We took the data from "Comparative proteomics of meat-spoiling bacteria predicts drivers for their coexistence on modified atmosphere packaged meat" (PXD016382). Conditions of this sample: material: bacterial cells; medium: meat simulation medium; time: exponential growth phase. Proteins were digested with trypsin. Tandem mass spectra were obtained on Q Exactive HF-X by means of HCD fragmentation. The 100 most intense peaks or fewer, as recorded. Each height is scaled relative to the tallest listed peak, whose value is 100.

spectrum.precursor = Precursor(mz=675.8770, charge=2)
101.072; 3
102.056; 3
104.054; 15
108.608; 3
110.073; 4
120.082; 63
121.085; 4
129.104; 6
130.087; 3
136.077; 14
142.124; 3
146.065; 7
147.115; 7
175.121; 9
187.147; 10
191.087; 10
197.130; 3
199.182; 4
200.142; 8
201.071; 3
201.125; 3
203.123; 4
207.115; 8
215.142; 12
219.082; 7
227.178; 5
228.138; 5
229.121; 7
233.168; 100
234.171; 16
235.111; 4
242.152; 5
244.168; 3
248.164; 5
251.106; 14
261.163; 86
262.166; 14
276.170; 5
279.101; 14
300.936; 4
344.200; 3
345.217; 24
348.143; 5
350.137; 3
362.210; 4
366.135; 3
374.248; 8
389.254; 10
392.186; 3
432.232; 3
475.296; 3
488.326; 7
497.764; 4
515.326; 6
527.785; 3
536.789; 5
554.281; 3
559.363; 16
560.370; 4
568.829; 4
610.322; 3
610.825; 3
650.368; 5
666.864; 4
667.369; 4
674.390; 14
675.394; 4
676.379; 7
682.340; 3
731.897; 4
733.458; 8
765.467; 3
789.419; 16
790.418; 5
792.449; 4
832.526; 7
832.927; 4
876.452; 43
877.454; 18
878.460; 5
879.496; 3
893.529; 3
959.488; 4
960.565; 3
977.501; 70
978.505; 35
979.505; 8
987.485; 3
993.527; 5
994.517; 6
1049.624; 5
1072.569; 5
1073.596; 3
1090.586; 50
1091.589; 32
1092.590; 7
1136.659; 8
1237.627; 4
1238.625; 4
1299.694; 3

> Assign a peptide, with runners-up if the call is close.
LFLTSDDAVLTR
Assignment confidence: very strong, 99%

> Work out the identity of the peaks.
y1: 175.121
y2: 276.170
y3: 389.254
y4: 488.326
y5: 559.363
y7: 789.419
y8: 876.452
y9: 977.501
y10: 1090.586
b2: 261.163
b3: 374.248
b4: 475.296
y9-H2O: 959.488
y10-H2O: 1072.569
y10-H2O++: 536.789
y11-H2O++: 610.322
a2: 233.168
precursor-H2O++: 666.864
LT-CO internal: 187.147
LT-H2O internal: 197.130
LT internal: 215.142
FLT-H2O internal: 344.200
FLT internal: 362.210
imm(F): 120.082
imm(F) 13C: 121.085
a2 13C: 234.171
b2 13C: 262.166
y5 13C: 560.370
y11-H2O++ 13C: 610.825
precursor-H2O++ 13C: 667.369
y7 13C: 790.418
y8 13C: 877.454
y8 13C2: 878.460
y9 13C: 978.505
y9 13C2: 979.505
y10 13C: 1091.589
y10 13C2: 1092.590

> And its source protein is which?
Cardiolipin synthase (cls, A0AB35FY95, Leuconostoc gelidum), residues 106 to 117; the same sequence is also encoded elsewhere (other genes: 1).